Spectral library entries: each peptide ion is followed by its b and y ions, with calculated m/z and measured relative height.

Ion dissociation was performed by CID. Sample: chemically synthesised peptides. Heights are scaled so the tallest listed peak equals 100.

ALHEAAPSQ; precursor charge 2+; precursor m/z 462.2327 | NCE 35
147.076 13 y1
185.128 1 b2
234.108 7 y2
322.187 2 b3
331.161 89 y3
345.682 3 b7^2
389.198 2 b8^2
402.198 8 y4
451.230 2 b4
522.267 10 b5
593.304 100 b6
602.278 1 y6
690.357 8 b7
777.389 30 b8

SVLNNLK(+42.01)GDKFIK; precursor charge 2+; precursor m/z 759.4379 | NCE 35
260.197 10 y2
300.192 6 b3
354.208 2 y6^2
407.265 30 y3
414.235 5 b4
439.261 2 y7^2
492.261 2 b9^2
495.803 3 y8^2
528.278 10 b5
535.360 74 y4
552.824 10 y9^2
556.309 5 b10^2
609.846 41 y10^2
629.843 7 b11^2
641.362 16 b6
650.387 12 y5
666.388 100 y11^2
686.385 6 b12^2
707.409 85 y6
715.922 12 y12^2
811.467 12 b7
868.489 3 b8
877.514 80 y7
983.516 36 b9
990.598 40 y8
1104.641 37 y9
1111.611 13 b10
1218.684 38 y10
1258.679 34 b11
1331.768 16 y11
1371.763 55 b12

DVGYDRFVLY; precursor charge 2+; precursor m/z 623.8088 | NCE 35
182.081 10 y1
215.103 5 b2
272.124 3 b3
295.165 49 y2
394.234 2 y3
406.719 3 y6^2
435.187 4 b4
476.730 10 b8^2
516.761 12 y8^2
533.272 100 b9^2
541.302 2 y4
550.214 2 b5
566.295 1 y9^2
697.403 2 y5
706.315 3 b6
812.430 14 y6
853.384 7 b7
952.452 85 b8
975.493 3 y7
1032.515 25 y8
1065.536 62 b9

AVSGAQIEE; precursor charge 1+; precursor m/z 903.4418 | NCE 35
386.203 4 b5
390.187 2 y3
514.262 26 b6
518.246 11 y4
589.283 3 y5
627.346 100 b7
646.304 7 y6
733.336 45 y7
756.389 88 b8

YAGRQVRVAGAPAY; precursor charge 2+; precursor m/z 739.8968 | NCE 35
253.118 2 y2
350.171 19 y3
416.233 6 b7^2
421.208 3 y4
448.230 6 b4
452.256 2 y9^2
465.767 2 b8^2
501.286 2 b9^2
516.285 3 y10^2
529.796 9 b10^2
549.267 1 y6
565.315 11 b11^2
576.289 4 b5
594.336 3 y11^2
613.841 4 b12^2
622.847 5 y12^2
648.335 4 y7
649.360 11 b13^2
658.365 100 y13^2
675.357 5 b6
804.436 6 y8
831.458 2 b7
903.505 8 y9
1031.563 13 y10
1129.623 1 b11

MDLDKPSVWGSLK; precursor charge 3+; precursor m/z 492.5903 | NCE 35
247.075 10 b2
295.668 3 y5^2
360.159 2 b3
404.250 5 y4
437.245 2 y8^2
443.721 2 b8^2
475.186 2 b4
501.293 4 y9^2
558.806 15 y10^2
590.330 7 y5
615.348 46 y11^2
665.329 1 b12^2
672.862 100 y12^2
700.333 1 b6
873.483 4 y8
886.434 2 b8

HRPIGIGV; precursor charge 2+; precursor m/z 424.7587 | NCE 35
175.108 33 y2
252.656 1 b4^2
281.166 10 b5^2
288.192 4 y3
294.167 55 b2
337.708 72 b6^2
345.213 5 y4
356.229 1 y7^2
366.219 100 b7^2
391.220 2 b3
504.304 21 b4
555.350 48 y6
561.326 36 b5
674.410 69 b6
711.451 11 y7
731.431 20 b7

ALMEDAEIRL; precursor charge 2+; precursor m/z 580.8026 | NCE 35
185.128 5 b2
288.203 16 y2
316.169 9 b3
401.287 14 y3
423.222 5 y7^2
445.212 9 b4
488.742 52 y8^2
515.255 100 b9^2
530.330 17 y4
545.284 9 y9^2
560.238 11 b5
601.367 12 y5
631.276 7 b6
716.394 23 y6
760.318 8 b7
845.436 30 y7
873.402 9 b8
976.477 24 y8
1029.503 5 b9

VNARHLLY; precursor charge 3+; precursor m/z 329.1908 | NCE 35
182.081 62 y1
214.119 3 b2
289.662 3 b5^2
295.165 6 y2
346.204 34 b6^2
386.727 30 y6^2
402.746 100 b7^2
408.249 6 y3
443.748 82 y7^2
578.316 2 b5
691.400 2 b6

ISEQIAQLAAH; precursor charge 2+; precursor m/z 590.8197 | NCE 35
201.123 6 b2
227.114 10 y2
270.150 3 y5^2
298.151 19 y3
330.166 5 b3
362.211 1 y7^2
411.235 40 y4
426.240 9 y8^2
458.225 28 b4
490.762 31 y9^2
534.278 34 y10^2
539.294 48 y5
571.309 50 b5
610.331 100 y6
642.346 19 b6
723.415 43 y7
770.404 42 b7
851.473 24 y8
883.488 21 b8
954.525 15 b9
980.516 17 y9
1025.563 6 b10
1067.548 10 y10

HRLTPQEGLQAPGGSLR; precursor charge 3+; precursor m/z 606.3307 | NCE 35
294.167 17 b2
329.188 3 y7^2
367.209 4 b6^2
375.235 1 y3
393.217 3 y8^2
431.730 7 b7^2
432.257 6 y4
449.759 1 y9^2
460.241 22 b8^2
489.278 7 y5
508.299 23 b4
516.783 33 b9^2
542.791 3 y11^2
580.812 43 b10^2
586.331 100 y6
616.331 50 b11^2
655.347 21 y13^2
657.368 40 y7
664.857 3 b12^2
693.368 2 b13^2
705.870 3 y14^2
721.879 1 b14^2
733.410 5 b6
762.412 2 y15^2
765.395 1 b15^2
785.426 31 y8
821.937 2 b16^2
862.453 5 b7
898.510 3 y9
919.474 4 b8
955.532 4 y10
1032.558 7 b9
1084.575 1 y11
1160.617 2 b10
1231.654 4 b11

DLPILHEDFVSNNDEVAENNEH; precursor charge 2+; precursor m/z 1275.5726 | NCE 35
399.162 2 y3
439.255 4 b4
513.205 19 y4
552.339 5 b5
642.248 19 y5
689.398 12 b6
713.285 47 y6
805.378 1 b14^2
812.353 20 y7
818.441 25 b7
933.468 36 b8
941.396 34 y8
999.907 27 y17^2
1019.474 2 b18^2
1056.423 43 y9
1076.495 1 b19^2
1080.536 38 b9
1112.991 2 y19^2
1133.517 3 b20^2
1161.517 100 y20^2
1170.466 21 y10
1179.604 91 b10
1198.038 7 b21^2
1218.059 76 y21^2
1284.509 8 y11
1371.541 91 y12
1380.679 12 b12
1470.609 27 y13
1494.722 15 b13
1609.749 38 b14
1617.678 41 y14
1732.704 23 y15
1738.792 21 b15
1837.860 47 b16
1861.747 20 y16
1908.897 21 b17
1998.806 19 y17